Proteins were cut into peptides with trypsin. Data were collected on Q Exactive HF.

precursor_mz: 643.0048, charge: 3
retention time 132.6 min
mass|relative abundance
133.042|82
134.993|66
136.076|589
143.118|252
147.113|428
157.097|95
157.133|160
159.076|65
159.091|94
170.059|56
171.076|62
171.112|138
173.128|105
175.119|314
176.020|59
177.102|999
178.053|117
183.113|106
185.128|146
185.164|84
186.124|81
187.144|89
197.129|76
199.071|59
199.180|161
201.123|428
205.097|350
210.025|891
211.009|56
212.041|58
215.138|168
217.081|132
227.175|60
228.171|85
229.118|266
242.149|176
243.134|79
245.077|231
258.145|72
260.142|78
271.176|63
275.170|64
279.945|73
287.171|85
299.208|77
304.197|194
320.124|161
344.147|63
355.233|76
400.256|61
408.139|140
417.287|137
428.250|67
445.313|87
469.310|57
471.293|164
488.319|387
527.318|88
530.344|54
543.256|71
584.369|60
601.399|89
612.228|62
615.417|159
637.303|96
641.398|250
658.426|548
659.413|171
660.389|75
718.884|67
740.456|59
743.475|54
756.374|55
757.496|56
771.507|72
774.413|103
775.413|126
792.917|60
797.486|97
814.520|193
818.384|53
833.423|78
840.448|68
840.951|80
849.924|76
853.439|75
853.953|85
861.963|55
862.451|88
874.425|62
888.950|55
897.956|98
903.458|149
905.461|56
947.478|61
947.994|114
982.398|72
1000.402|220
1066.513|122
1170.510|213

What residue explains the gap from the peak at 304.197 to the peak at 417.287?
A residue mass of 113.084, that of leucine or isoleucine (L/I), matches the observed gap of 113.090.

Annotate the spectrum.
{"y1 +K": 147.113, "y2 +R(+0.98)": 304.197, "y3 +L": 417.287, "y4 +A": 488.319, "y5 +I": 601.399, "y6 +G": 658.426, "y7 +V": 757.496, "y8 +G": 814.520, "y15 2+": 861.963, "b2 +GF": 205.097, "b3 +D": 320.124, "b5 +EY": 612.228, "b8 +MKE": 1000.402, "b10 +LG": 1170.510, "y2-NH3": 287.171, "y3-NH3": 400.256, "y4-NH3": 471.293, "y5-NH3": 584.369, "y6-NH3": 641.398, "y7-NH3": 740.456, "y8-NH3": 797.486, "y15-NH3 2+": 853.439, "b8-H2O": 982.398, "a2": 177.102, "internal GIA": 242.149, "internal GIAL": 355.233, "internal DEY": 408.139, "internal KELG": 428.250, "immonium Y": 136.076}

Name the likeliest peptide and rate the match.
{"GFDEYMKELGVGIALR(+0.98)K": "highly likely"}

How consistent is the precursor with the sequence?
The computed m/z is 643.0046; the error is therefore +0.3 ppm.

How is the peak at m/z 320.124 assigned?
At m/z 320.124: b3, corresponding to the first 3 residues (GFD), charge 1+.

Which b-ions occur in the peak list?
b2, b3, b5, b8 and b10.